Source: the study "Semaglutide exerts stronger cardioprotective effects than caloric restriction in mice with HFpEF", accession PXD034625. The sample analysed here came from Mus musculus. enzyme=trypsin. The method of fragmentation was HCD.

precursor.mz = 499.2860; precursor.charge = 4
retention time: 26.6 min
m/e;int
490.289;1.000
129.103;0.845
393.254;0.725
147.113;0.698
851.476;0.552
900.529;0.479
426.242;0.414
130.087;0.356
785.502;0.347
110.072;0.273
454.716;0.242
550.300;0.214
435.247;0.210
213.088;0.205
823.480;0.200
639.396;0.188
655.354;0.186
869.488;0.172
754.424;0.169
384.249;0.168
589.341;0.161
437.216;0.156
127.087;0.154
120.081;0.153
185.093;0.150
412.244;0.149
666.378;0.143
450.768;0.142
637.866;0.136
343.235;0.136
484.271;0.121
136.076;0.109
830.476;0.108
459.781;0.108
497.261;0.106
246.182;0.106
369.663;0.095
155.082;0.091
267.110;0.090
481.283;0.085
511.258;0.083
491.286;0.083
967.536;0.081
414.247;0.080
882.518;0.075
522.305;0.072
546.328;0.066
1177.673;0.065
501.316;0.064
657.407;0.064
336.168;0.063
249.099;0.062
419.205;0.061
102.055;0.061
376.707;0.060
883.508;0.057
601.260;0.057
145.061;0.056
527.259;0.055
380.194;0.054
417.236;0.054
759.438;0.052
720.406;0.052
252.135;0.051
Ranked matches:
  EHLGILGPPIHANVGDKVK	confident, 99%
Cleavages seen: 13 of 18 | Order not shown by the fragments: E1-H2, P9-I10, N13-V14, G15-K17
Interpreted peaks: 102.06 = a1+ | 110.07 = H immonium | 129.10 = y1-H2O+ | 130.09 = y1-NH3+ | 147.11 = y1+ | 246.18 = y2+ | 249.10 = b2-H2O+ | 252.14 = internal-GPP | 267.11 = b2+ | 380.19 = b3+ | 419.21 = b4-H2O+ | 437.22 = b4+ | 484.27 = y9++ | 522.31 = a5+ | 546.33 = y5+ | 550.30 = b5+ | 589.34 = y11++ | 637.87 = y12++ | 666.38 = y13++ | 720.41 = b7+ | 759.44 = y7+ | 830.48 = y8+ | 967.54 = y9+ | 1177.67 = y11+